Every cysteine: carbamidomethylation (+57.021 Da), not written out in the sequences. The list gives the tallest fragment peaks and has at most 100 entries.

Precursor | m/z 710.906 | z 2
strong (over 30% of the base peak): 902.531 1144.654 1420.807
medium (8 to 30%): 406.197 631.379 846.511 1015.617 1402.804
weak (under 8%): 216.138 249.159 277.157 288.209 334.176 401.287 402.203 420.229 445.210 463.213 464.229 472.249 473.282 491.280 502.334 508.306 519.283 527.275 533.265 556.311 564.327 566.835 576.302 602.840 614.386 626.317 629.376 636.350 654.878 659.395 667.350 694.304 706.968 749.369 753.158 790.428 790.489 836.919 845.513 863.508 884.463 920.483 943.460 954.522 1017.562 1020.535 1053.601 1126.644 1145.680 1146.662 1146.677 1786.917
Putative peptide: YLELGK(+86.04)ETLLR
Confidence in the match: 80%
Lower-ranked matches: YLEIGK(+86.04)ETLLR (confidence 10%)
These differ only by I and L, which have the same mass.
Neutral mass: 1419.797 Da
Fragment matches, assuming the first: 288.209: y2, 401.287: y3, 502.334: y4, 631.379: y5, 845.513: y6, 902.531: y7, 1015.617: y8, 508.306: y8++, 1144.654: y9, 629.376: y10++, 277.157: b2, 406.197: b3, 519.283: b4, 576.302: b5, 790.428: b6, 1020.535: b8, 1126.644: y9-H2O, 564.327: y9-NH3++, 249.159: a2, 1420.807: precursor

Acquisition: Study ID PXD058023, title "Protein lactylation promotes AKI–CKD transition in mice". Origin (species): Mus musculus. The proteins had been digested by trypsin. Acquisition was done on timsTOF Pro. Note that fragments of known charge are reported as if singly charged.